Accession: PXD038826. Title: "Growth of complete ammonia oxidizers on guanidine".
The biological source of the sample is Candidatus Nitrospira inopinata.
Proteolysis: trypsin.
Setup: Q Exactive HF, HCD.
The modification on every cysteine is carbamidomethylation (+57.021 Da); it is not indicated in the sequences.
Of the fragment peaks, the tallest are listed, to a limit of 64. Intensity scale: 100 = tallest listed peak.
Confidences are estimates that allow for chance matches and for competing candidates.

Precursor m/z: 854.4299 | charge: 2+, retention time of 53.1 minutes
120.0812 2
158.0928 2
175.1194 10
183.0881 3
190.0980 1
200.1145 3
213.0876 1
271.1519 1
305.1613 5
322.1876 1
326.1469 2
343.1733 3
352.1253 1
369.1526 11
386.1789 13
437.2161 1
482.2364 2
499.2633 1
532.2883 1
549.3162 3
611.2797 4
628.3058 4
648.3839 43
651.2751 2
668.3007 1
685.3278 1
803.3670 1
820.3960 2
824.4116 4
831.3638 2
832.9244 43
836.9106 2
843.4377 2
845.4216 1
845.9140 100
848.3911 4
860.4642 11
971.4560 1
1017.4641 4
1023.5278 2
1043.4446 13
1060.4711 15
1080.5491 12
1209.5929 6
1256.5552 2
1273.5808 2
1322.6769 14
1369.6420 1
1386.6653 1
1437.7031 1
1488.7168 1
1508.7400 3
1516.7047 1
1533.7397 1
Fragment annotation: y1 = 175.1194, y2 = 322.1876, y5 = 549.3162, y6 = 648.3839, y8 = 860.4642, y9 = 1023.5278, y10 = 1080.5491, y11 = 1209.5929, y12 = 1322.6769, y13 = 1437.7031, y14 = 1508.7400, b1 = 200.1145, b2 = 271.1519, b3 = 386.1789, b4 = 499.2633, b5 = 628.3058, b6 = 685.3278, b7 = 848.3911, b9 = 1060.4711, b12 = 1273.5808, b13 = 1386.6653, b14 = 1533.7397, y1-NH3 = 158.0928, y2-NH3 = 305.1613, y5-NH3 = 532.2883, y8-NH3 = 843.4377, b3-NH3 = 369.1526, b4-NH3 = 482.2364, b5-NH3 = 611.2797, b6-NH3 = 668.3007, b7-NH3 = 831.3638, b9-NH3 = 1043.4446, b12-NH3 = 1256.5552, b13-NH3 = 1369.6420, b14-NH3 = 1516.7047, a7 = 820.3960, parent-H2O^2 = 845.4216, parent-NH3^2 = 845.9140, int(PD) = 213.0876, immonium F = 120.0812
Shortlist:
#1 [Carbamyl]-RADIEGYPDVGGLFR, 0.85
PTMs: carbamylation on the N-terminus | Mass error: +4.5 ppm | Intensity explained: 82% | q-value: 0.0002 | From protein: Rubrerythrin (rbr, A0A0S4KSY1) | Observed mass: 1706.845 Da